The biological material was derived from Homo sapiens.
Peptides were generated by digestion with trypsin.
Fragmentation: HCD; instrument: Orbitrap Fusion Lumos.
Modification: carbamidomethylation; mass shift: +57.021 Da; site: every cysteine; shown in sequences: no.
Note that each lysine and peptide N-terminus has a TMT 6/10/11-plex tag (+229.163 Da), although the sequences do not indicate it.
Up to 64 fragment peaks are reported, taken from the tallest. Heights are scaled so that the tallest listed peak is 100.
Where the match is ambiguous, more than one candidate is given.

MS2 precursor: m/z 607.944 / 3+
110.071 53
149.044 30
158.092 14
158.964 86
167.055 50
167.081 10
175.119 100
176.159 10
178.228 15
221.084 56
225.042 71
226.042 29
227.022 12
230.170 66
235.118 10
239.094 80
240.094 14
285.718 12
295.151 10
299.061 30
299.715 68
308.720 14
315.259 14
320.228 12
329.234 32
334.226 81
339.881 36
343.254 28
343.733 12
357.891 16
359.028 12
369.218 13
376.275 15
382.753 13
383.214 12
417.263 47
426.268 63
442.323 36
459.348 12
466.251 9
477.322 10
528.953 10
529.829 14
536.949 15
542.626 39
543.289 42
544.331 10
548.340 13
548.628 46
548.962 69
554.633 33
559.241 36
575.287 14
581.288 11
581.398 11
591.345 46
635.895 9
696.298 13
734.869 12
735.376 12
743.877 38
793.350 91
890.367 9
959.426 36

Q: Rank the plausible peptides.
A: LVRS[+79.9663]PS[+79.9663]PHSCHR, very strong

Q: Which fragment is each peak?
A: 110.071 Imm-H, 158.092 y1-NH3, 175.119 y1, 230.170 cleaved tag, 295.151 y2-NH3, 299.715 b3²⁺, 315.259 a1, 334.226 b4-H3PO4²⁺, 343.254 b1, 382.753 b5-H3PO4²⁺, 383.214 b4²⁺, 442.323 b2, 466.251 b6-H3PO4²⁺, 559.241 y4, 575.287 p-H3PO4³⁺, 581.398 b3-NH3, 696.298 y5, 793.350 y6, 959.426 y8-H3PO4

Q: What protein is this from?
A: Tumor necrosis factor alpha-induced protein 3 (TNFAIP3, P21580), residues 570 to 581.